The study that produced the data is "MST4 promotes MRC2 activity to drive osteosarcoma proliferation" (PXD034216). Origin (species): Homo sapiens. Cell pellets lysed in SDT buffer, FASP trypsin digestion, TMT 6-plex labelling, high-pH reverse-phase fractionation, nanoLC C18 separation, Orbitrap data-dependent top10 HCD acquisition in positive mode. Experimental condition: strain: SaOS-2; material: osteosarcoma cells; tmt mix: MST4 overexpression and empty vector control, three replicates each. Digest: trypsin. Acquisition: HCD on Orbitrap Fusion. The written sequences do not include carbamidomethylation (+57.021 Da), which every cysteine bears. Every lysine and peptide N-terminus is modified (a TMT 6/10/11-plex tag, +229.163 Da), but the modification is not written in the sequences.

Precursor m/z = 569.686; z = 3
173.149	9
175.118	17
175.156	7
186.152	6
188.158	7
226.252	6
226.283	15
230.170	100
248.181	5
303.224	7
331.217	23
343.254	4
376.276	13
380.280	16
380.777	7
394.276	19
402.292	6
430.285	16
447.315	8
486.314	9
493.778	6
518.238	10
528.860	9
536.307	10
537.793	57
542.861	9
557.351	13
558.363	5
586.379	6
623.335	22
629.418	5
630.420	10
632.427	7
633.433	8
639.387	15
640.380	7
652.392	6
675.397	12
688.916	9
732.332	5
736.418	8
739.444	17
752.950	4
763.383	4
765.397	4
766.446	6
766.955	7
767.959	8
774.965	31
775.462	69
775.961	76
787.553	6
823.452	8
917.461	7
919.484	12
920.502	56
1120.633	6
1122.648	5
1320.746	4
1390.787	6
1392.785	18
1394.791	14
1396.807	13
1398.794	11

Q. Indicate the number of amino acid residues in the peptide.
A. Its length is 9 residues.

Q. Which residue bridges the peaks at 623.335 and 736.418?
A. The difference is 113.083, which corresponds to leucine or isoleucine (L/I), residue mass 113.084.

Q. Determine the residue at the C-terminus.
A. Lysine, i.e. K.

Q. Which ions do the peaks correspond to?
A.
ion	m/z
y1 +K	376.276
y2 +C	536.307
y3 +S	623.335
y4 +L	736.418
y5 +S	823.452
y6 +P	920.502
y7++ +K	639.387
y8++ +V	688.916
b1 +T	331.217
b2 +V	430.285
b3 +K	787.553
b3++	394.276
b5++ +PS	486.314
b6++ +L	542.861
b7++ +S	586.379
a1	303.224
a2	402.292
cleaved tag	230.170

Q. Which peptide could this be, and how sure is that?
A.
1. TVKPSLSCK [secure]

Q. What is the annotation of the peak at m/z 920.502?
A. The peak at m/z 920.502 is the ion y6, which here means the last 6 residues (PSLSCK), charge 1+.